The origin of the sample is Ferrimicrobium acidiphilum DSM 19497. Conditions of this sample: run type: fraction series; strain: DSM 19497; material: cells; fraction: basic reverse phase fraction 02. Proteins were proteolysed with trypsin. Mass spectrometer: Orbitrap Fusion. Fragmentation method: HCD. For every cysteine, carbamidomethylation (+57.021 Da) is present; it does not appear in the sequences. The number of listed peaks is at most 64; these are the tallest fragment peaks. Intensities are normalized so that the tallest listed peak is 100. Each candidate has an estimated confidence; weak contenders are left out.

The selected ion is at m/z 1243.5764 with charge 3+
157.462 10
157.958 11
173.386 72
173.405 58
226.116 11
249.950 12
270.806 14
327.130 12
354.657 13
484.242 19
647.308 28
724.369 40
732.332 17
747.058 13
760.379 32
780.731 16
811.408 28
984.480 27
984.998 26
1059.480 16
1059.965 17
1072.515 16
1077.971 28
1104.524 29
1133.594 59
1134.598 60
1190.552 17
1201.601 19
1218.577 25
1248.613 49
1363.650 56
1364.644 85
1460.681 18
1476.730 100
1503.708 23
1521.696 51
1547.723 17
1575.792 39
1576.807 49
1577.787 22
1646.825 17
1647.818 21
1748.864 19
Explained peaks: 484.242 (y4), 647.308 (y5), 724.369 (b6), 760.379 (y6), 811.408 (b7), 1104.524 (y19(2+)), 1133.594 (y9), 1134.598 (y9+i), 1218.577 (b10), 1248.613 (y10), 1363.650 (y11), 1364.644 (y11+i), 1476.730 (y12), 1503.708 (b13-H2O), 1521.696 (b13), 1575.792 (y13), 1576.807 (y13+i), 1646.825 (y14), 1647.818 (y14+i)
Best hit: FDKGYISPYFSTDPESM[Oxidation]TAVLDDPYILYYSSK - fairly high, 90%
Elemental formula: C173H246N34O56S
Theoretical neutral mass: 3727.7168 Da
Precursor error: -2.5 ppm
Matched intensity: 62%
Cleavages seen: 13 of 31
Protein: Chaperonin GroEL (groL2, A0A0D8FWT3)
Position in protein: 193-224
Taxon: Ferrimicrobium acidiphilum
Neutral mass: 3727.707 Da
Residues the ladder does not order: F1-I6, P8-F10, S11-D13, P14-T18, P24-I26, Y29-K32